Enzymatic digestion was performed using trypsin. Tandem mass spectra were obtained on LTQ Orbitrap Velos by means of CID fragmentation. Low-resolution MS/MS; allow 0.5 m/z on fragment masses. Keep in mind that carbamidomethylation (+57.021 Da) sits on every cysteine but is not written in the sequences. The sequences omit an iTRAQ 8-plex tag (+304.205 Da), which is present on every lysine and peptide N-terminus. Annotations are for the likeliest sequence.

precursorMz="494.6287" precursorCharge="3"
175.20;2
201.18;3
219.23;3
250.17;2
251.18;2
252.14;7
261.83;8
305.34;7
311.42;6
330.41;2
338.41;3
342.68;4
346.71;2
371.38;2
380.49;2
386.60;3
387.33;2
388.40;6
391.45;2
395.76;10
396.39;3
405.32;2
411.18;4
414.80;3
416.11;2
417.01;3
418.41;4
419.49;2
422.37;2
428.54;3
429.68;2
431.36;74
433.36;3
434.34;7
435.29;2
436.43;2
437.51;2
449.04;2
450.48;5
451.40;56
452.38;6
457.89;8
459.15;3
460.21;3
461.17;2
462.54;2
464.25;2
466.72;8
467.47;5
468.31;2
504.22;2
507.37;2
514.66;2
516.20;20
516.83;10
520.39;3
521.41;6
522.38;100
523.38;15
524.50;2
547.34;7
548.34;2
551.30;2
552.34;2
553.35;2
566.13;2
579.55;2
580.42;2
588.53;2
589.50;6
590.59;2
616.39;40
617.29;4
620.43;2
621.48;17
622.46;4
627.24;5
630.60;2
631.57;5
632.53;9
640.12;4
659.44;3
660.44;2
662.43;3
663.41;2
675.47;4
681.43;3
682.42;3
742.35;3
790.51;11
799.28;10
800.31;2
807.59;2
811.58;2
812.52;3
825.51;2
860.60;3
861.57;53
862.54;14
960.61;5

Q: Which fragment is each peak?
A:
mz,ion
451.40,y1
522.38,y2
261.83,y2 2+
621.48,y3
807.59,y5
547.34,b2
675.47,b3
790.51,b4
861.57,b5
431.36,b5 2+
960.61,b6
433.36,y1-H2O
516.20,b7 2+ or y7-H2O 2+
452.38,y1 isotope
523.38,y2 isotope
548.34,b2 isotope
622.46,y3 isotope
862.54,b5 isotope

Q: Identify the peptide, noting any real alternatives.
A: EIQDAVAK (99%)

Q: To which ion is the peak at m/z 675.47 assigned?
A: The signal at m/z 675.47 is annotated b3: the first 3 residues (EIQ), charge 1+.